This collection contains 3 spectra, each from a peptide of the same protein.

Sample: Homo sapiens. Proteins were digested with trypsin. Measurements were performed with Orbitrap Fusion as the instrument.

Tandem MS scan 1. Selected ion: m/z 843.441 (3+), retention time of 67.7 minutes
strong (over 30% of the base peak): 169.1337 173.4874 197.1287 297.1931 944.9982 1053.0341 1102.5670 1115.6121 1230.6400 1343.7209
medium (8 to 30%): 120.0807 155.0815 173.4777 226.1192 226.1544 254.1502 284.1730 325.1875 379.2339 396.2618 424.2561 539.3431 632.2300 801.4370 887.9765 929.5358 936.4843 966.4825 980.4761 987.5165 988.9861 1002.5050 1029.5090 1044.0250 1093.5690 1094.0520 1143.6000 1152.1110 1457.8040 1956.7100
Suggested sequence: AGPVVTDNGNFILDWKFDRVHK
Confidence: confident, 99%
Runners-up: none
Peak identities: 1115.6121 = y8, 1053.0341 = y17(2+), 1102.5670 = y18(2+), 169.1337 = internal-PV-CO, 1343.7209 = y10, 297.1931 = a4, 1230.6400 = y9, 944.9982 = y15(2+), 197.1287 = internal-PV, 801.4370 = y6, 226.1192 = b3, 539.3431 = y4, 1094.0520 = y18-NH3(2+), 929.5358 = y7, 1002.5050 = y16(2+), 325.1875 = b4, 1044.0250 = y17-H2O(2+), 1152.1110 = y19(2+), 396.2618 = a5, 120.0807 = immonium F, 284.1730 = y2, 254.1502 = internal-GPV, 887.9765 = y14(2+), 424.2561 = b5, 1093.5690 = y18-H2O(2+), 155.0815 = internal-GP, 1143.6000 = y19-NH3(2+), 936.4843 = y15-NH3(2+)

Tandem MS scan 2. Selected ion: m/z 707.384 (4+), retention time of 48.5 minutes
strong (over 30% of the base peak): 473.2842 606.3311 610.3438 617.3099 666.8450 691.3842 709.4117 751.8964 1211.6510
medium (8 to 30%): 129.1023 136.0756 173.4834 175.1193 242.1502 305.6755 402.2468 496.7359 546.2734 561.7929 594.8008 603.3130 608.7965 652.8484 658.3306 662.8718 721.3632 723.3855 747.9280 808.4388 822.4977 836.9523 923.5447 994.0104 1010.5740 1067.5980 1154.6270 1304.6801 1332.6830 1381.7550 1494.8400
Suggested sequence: AAVENHVRNNQVLGIGSGSTIVHAVQR
Confidence: confident, 99%
Runners-up: none
Peak identities: 610.3438 = y5, 617.3099 = b11(2+), 709.4117 = y6, 473.2842 = y4, 751.8964 = b14(2+), 666.8450 = b12(2+), 1211.6510 = y12, 606.3311 = y12(2+), 691.3842 = y14(2+), 305.6755 = y5(2+), 822.4977 = y7, 723.3855 = b13(2+), 1381.7550 = y14, 1154.6270 = y11, 608.7965 = b11-NH3(2+), 1067.5980 = y10, 402.2468 = y3, 1010.5740 = y9, 808.4388 = b15(2+), 923.5447 = y8, 747.9280 = y15(2+), 721.3632 = b7, 836.9523 = b16(2+), 662.8718 = y13(2+), 1332.6830 = b12, 994.0104 = b20-H2O(2+), 658.3306 = b12-NH3(2+), 242.1502 = b3, 175.1193 = y1, 1304.6801 = a12, 1494.8400 = y15

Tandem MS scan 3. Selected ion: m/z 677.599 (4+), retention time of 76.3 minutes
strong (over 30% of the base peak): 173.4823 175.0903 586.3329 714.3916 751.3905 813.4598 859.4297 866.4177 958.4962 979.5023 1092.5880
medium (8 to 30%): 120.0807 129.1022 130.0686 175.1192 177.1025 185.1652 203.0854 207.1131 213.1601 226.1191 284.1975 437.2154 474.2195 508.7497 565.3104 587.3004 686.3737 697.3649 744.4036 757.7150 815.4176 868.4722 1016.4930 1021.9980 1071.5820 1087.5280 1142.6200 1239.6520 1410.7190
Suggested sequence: MAVNKAGPVVTDNGNFILDWKFDR
Confidence: confident, 99%
Runners-up: none
Peak identities: 979.5023 = y7, 866.4177 = y6, 751.3905 = y5, 1092.5880 = y8, 175.0903 = a2, 203.0854 = b2, 175.1192 = y1, 120.0807 = immonium F, 437.2154 = y3, 1239.6520 = y9, 565.3104 = y4, 1410.7190 = y11, 868.4722 = b9, 226.1191 = internal-AGP

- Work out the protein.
  Ribose-5-phosphate isomerase (RPIA, P49247).

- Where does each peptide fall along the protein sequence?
  AAVENHVRNNQVLGIGSGSTIVHAVQR (88-114), MAVNKAGPVVTDNGNFILDWKFDR (241-264), AGPVVTDNGNFILDWKFDRVHK (246-267).

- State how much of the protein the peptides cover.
  They cover 54 of 311 residues (17%).